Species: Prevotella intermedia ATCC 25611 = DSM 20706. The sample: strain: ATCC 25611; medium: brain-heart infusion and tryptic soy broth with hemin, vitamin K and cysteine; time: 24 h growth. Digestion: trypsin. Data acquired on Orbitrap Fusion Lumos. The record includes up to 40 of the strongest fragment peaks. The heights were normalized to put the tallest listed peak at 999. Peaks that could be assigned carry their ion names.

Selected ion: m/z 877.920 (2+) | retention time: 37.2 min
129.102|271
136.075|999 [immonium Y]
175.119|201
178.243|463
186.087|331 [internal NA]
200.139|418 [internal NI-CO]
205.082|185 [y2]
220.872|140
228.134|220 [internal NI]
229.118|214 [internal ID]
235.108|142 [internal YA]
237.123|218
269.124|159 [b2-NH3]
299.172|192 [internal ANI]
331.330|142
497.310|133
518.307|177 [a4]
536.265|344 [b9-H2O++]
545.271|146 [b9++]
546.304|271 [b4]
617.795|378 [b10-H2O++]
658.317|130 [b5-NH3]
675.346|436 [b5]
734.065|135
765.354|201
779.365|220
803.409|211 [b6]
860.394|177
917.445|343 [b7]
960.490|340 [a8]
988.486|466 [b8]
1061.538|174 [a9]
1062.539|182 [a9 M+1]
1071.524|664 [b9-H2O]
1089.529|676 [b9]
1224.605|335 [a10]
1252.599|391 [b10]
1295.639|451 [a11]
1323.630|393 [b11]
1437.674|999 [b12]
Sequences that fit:
1. REFIEQNATYANIDA, probability 0.99
Modifications: none; Intensity explained: 82%; Backbone bonds with an ion: 10 of 14; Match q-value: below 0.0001; Taxon: Prevotella intermedia; Measured neutral mass: 1753.825 Da